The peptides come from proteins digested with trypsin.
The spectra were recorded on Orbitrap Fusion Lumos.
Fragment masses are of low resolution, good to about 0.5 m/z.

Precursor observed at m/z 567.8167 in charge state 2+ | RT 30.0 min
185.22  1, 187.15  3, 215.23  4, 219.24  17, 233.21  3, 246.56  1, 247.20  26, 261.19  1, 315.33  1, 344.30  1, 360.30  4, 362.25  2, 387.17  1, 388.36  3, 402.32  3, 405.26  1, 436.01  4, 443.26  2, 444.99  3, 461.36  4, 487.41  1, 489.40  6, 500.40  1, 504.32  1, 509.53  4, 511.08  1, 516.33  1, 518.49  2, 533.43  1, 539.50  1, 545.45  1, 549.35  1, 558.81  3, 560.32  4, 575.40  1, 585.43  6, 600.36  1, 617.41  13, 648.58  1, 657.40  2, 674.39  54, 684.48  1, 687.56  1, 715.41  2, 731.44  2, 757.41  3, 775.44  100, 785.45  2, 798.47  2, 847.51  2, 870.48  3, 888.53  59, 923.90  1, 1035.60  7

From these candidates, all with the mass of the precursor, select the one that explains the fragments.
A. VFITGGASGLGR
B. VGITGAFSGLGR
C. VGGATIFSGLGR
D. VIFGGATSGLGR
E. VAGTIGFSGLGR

VFITGGASGLGR, choice A. Match counts for b and y ions: 15 for A, 4 for B, 5 for C, 9 for D and 4 for E.

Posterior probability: 99%
Assignments:
| m/z | ion |
|---|---|
| 775.44 | y(9) |
| 888.53 | y(10) |
| 674.39 | y(8) |
| 247.20 | b(2) |
| 219.24 | a(2) |
| 617.41 | y(7) |
| 1035.60 | y(11) |
| 489.40 | y(5) |
| 560.32 | y(6) |
| 360.30 | b(3) |
| 461.36 | b(4) |
| 215.23 | y(2)-NH3 |
| 757.41 | y(9)-H2O |
| 558.81 | prec-H2O++ |
| 444.99 | y(10)++ |
| 402.32 | y(4) |
| 388.36 | y(9)++ |
| 870.48 | y(10)-H2O |
| 715.41 | b(8)-H2O |